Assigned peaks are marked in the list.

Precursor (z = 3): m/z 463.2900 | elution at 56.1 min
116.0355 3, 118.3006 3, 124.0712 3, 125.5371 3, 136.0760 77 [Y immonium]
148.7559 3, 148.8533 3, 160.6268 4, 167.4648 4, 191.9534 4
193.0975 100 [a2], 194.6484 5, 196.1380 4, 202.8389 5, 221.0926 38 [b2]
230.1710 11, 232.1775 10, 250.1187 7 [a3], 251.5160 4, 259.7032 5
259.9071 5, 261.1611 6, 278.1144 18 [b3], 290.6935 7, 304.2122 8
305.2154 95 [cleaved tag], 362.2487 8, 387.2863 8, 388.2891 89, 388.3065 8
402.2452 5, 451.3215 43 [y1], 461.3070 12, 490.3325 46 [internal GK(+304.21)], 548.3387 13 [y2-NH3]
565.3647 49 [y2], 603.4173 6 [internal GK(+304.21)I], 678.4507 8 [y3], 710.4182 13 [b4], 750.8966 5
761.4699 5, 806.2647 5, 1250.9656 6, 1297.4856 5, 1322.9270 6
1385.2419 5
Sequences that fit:
1. GYGK(+304.21)INK(+304.21) | confident, 98%
Mods: a TMTpro tag on K4 and a TMTpro tag on K7
Precursor mass error: +0.1 ppm
Matched intensity: 66%
Bonds covered: 5 of 6
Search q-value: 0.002
Organism: Mus musculus
Precursor neutral mass: 1386.848 Da
Residues the ladder does not order: G1-Y2

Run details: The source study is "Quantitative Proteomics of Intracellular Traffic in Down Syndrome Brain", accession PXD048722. Sample source (organism): Mus musculus. Experimental condition: strain: Ts65Dn x B6C3F1 offspring; material: cerebral cortex synaptic fraction; extract: Triton-insoluble synaptic fraction. The protease here was trypsin. MS/MS acquired on Orbitrap Fusion.